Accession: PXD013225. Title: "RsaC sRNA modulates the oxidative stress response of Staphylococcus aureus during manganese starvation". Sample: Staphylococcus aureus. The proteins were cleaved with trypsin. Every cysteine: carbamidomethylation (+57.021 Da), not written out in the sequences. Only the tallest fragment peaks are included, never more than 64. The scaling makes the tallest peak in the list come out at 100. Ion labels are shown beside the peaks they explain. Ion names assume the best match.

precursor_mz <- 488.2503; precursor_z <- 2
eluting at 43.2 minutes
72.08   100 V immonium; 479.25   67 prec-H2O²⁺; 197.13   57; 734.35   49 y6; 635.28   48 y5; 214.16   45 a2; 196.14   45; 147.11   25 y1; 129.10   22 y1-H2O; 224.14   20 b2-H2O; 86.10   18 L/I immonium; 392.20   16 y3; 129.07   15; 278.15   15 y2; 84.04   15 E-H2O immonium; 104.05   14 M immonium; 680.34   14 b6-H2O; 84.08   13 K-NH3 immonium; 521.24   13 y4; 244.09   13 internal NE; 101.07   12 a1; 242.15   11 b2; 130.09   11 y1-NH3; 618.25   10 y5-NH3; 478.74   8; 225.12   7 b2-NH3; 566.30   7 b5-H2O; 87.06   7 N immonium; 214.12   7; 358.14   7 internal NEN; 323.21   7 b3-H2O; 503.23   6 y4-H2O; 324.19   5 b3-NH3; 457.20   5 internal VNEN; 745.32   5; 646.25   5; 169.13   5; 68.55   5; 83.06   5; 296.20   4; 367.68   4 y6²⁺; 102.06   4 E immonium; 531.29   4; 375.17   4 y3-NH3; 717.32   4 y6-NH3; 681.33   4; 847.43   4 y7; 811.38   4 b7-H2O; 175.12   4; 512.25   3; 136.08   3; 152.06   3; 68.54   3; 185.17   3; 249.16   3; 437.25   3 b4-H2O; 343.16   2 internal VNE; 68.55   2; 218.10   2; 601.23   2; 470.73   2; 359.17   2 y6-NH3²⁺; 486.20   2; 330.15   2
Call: QIVNENMK - 99%
Modified residues: none
Theoretical neutral mass: 974.4855 Da
Error: +0.5 ppm
Bond coverage: 7 of 7
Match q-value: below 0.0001
Protein match: Threonine--tRNA ligase (thrS, P67584)
Position in protein: 128-135
Measured neutral mass: 974.486 Da
Residues whose order the peaks leave open: none